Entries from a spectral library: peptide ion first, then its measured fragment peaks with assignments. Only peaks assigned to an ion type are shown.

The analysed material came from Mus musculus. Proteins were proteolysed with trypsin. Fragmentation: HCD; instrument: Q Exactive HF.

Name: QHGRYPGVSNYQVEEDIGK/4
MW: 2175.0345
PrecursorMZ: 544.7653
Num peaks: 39
101.071 202 a1
102.055 79 Imm-E
110.072 102 Imm-H
129.102 193 y1-H2O
130.086 104 y1-NH3
136.076 999 Imm-Y
147.113 167 y1
201.123 78 int. VE-CO
204.134 256 y2
229.118 70 int. VE
249.098 79 b2-NH3
292.129 51 int. YQ
317.218 183 y3
356.110 74 int. EED-H2O
374.119 72 int. EED
390.183 99 b7-NH3++
432.245 101 y4
439.224 87 b8-H2O++
439.720 102 b8-NH3++
448.231 74 b8++
473.185 64 int. VEED
482.740 74 b9-H2O++
483.238 108 b9-NH3++
491.748 68 b9++
539.763 435 b10-H2O++
548.768 235 b10++
561.288 152 y5
621.294 110 b11-H2O++
621.790 140 b11-NH3++
630.300 133 b11++
672.318 100 y6-H2O
685.322 61 b12-H2O++
685.819 77 b12-NH3++
690.330 323 y6
779.360 77 b7-NH3
789.400 333 y7
878.427 71 b8-NH3
900.428 73 y8-NH3
1096.527 49 b10
Reliability: secure, 99%

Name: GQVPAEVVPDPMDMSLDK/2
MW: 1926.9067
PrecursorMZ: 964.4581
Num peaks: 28
129.102 108 y1-H2O
130.086 57 y1-NH3
141.102 63 int. PA-CO
147.113 111 y1
169.061 61 b2-NH3
169.097 141 int. PA
186.087 733 b2
197.128 60 int. VP
229.118 50 int. EV
285.156 159 b3
298.140 385 int. PAE
397.208 620 int. VPAE
462.256 65 y4
496.276 359 int. PAEVV
582.289 77 b6
593.300 99 y5
681.353 113 b7
708.329 45 y6
780.429 54 b8
822.389 64 y15++
936.414 494 y8
1130.497 41 y10-H2O
1148.496 999 y10
1229.560 40 y11-H2O
1247.567 289 y11
1346.634 89 y12
1475.671 46 y13
1643.768 117 y15
Reliability: secure, 99%

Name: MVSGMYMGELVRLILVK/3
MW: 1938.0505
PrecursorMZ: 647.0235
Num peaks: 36
104.053 337 Imm-M
129.102 100 y1-H2O
130.086 82 y1-NH3
136.076 86 Imm-Y
147.113 170 y1
187.108 16 int. VS
203.121 999 a2
228.170 18 y2-H2O
231.116 221 b2
246.181 121 y2
267.116 38 int. MY-CO
276.101 116 int. SGM
295.112 20 int. MY
318.148 31 b3
352.133 23 int. GMY
359.265 68 y3
375.169 13 b4
439.165 63 int. SGMY
472.349 14 y4
570.375 28 y10++
585.430 12 y5
635.899 68 y11++
717.431 116 y12++
741.534 35 y6
782.951 29 y13++
811.463 63 y14++
840.603 35 y7
845.972 12 y15-H2O++
854.977 311 y15++
904.509 48 y16++
953.684 41 y8
1082.734 21 y9
1122.719 12 y10-NH3
1139.750 150 y10
1270.795 92 y11
1433.853 34 y12
Reliability: secure, 99%